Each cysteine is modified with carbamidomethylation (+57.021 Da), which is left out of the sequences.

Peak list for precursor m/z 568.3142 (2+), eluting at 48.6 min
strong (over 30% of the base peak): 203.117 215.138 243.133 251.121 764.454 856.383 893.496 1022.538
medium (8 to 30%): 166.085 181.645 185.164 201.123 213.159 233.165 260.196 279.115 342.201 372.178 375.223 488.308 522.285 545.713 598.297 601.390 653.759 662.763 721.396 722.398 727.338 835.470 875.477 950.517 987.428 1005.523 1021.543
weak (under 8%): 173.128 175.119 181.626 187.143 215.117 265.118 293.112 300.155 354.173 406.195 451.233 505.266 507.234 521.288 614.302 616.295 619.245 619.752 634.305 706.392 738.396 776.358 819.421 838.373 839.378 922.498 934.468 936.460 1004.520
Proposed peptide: LEEYLLDLK 99%
Modified residues: none | Elemental formula: C53H86N10O17 | Matched intensity: 47% | Bonds covered: 7 of 8 | Measured neutral mass: 1134.614 Da | Order not fixed by the main ion series: L8-K9
Peak assignments: y2 +LK 260.196; y3 +D 375.223; y4 +L 488.308; y5 +L 601.390; y6 +Y 764.454; y7 +E 893.496; y8 +E 1022.538; b2 +LE 243.133; b3 +E 372.178; y7-H2O 875.477; y8-H2O 1004.520; a2 215.138; EY-CO internal 265.118; EY internal 293.112; LLD internal 342.201; EYL internal 406.195; YLLD internal 505.266
Probably mixed in: FMEEFFER (2+, m/z 567.75): y1 175.119; b2 279.115; y4 598.297; y5 727.338; y6 856.383; y7 987.428

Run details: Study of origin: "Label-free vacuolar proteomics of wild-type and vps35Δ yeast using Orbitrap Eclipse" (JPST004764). The biological material was derived from Saccharomyces cerevisiae. Conditions of this sample: strain: BY4741; material: isolated vacuoles; genotype: vps35 deletion; time: stationary phase. The protease used was trypsin. The spectra come from Orbitrap Eclipse, and fragmentation was by HCD.